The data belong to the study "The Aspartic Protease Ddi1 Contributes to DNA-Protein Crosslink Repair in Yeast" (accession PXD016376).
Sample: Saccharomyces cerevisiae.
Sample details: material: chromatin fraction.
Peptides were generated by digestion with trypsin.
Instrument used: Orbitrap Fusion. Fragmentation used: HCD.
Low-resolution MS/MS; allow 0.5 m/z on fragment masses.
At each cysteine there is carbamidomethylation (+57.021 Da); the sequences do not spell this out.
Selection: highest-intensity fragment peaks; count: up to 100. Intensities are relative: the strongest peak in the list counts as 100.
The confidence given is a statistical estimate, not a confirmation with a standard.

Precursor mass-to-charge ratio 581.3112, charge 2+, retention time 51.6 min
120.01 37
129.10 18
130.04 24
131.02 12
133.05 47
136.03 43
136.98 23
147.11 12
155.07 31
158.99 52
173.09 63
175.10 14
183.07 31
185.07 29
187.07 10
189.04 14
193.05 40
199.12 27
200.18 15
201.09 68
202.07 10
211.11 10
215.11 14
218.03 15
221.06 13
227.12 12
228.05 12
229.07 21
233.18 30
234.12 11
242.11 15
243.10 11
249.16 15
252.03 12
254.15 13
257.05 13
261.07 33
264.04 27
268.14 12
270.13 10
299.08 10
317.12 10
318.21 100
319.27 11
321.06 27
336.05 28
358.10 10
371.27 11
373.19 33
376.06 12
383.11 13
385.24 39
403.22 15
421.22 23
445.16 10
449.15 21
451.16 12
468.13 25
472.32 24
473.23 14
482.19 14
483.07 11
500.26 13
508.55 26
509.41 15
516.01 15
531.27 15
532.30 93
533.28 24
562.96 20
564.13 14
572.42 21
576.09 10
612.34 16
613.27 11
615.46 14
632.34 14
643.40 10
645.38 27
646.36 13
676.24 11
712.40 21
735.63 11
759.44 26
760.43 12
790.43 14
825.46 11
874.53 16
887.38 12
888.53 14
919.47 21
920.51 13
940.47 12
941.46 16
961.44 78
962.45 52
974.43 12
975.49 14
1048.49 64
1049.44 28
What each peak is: 532.30 -> y_4+ | 961.44 -> y_8+ | 201.09 -> b_2+ | 1048.49 -> y_9+ | 173.09 -> a_2+ | 962.45 -> y_8+ isotope | 385.24 -> y_3+ | 120.01 -> immonium F | 183.07 -> b_2-H2O+ | 185.07 -> y_1+ | 1049.44 -> y_9+ isotope | 645.38 -> y_5+ | 759.44 -> y_6+ | 533.28 -> y_4+ isotope | 572.42 -> precursor-H2O++ | 874.53 -> y_7+ | 403.22 -> b_4+ | 646.36 -> y_5+ isotope | 760.43 -> y_6+ isotope | 270.13 -> b_3-H2O+
Leading candidate: LSSDNIFSLR(+10.01), probability 99%
Modified residues: a heavy SILAC label on R10
Elemental formula: C44[13C]6H82N10[15N]4O17
Calculated mass: 1160.6065 Da
Error: +1.2 ppm
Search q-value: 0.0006
Protein match: Serine/threonine-protein kinase GIN4 (GIN4, Q12263)
Species: Saccharomyces cerevisiae
Neutral mass: 1160.608 Da
Order not fixed by the main ion series: S8-L9